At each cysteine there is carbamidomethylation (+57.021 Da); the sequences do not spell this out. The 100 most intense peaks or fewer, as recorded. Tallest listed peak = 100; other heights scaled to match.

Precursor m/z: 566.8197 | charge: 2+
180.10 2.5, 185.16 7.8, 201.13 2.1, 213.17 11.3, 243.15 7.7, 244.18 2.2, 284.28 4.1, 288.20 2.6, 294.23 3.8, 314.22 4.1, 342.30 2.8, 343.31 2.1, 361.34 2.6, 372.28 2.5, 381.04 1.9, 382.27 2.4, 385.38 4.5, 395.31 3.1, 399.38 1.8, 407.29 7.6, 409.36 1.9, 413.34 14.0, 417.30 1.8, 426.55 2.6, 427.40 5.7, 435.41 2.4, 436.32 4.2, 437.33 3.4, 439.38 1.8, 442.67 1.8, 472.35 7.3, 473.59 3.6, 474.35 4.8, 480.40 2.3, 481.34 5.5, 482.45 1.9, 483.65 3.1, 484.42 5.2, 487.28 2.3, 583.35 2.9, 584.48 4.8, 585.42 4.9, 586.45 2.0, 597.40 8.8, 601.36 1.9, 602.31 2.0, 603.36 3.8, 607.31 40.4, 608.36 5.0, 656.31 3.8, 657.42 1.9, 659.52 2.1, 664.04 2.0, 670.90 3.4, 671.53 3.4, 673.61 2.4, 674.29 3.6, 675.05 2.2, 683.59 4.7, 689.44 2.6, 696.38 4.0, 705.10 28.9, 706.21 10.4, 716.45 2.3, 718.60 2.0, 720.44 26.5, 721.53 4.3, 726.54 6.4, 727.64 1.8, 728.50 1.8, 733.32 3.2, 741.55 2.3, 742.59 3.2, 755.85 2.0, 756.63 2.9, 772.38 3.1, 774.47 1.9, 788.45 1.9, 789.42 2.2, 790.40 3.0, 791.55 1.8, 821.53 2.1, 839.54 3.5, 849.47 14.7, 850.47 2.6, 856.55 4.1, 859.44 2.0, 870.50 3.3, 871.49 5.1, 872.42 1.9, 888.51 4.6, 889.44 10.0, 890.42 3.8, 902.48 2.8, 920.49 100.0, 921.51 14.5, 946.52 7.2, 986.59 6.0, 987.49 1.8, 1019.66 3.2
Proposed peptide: IVAELAELM[Oxidation]K, almost certain, 99%
Elemental formula: C50H89N11O16S; Theoretical neutral mass: 1131.6209 Da; Precursor mass error: +3.4 ppm; Bond coverage: 9 of 9; Protein match: DNA gyrase subunit A (gyrA, Q6MRR7); Location: 441-450; Organism: Bdellovibrio bacteriovorus; Observed mass: 1131.625 Da; Order taken from the database: none
Labelled peaks: 294.23 -> y2, 407.29 -> y3, 607.31 -> y5, 720.44 -> y6, 849.47 -> y7, 920.49 -> y8, 1019.66 -> y9, 213.17 -> b2, 284.28 -> b3, 413.34 -> b4, 597.40 -> b6, 726.54 -> b7, 839.54 -> b8, 986.59 -> b9, 902.48 -> y8-H2O, 395.31 -> b4-H2O, 821.53 -> b8-H2O, 185.16 -> a2, 385.38 -> a4, 608.36 -> y5 isotope, 721.53 -> y6 isotope, 727.64 -> b7 isotope, 850.47 -> y7 isotope, 921.51 -> y8 isotope, 987.49 -> b9 isotope

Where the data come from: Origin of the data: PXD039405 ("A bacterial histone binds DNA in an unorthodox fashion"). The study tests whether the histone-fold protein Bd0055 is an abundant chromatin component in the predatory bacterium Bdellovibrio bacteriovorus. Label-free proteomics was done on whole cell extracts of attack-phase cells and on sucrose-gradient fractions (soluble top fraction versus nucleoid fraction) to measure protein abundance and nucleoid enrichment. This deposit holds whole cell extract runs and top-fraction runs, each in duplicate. Enzyme used for proteolysis: trypsin. The peptide ions were fragmented by CID. Fragments were measured at unit resolution, so match them within 0.5 m/z.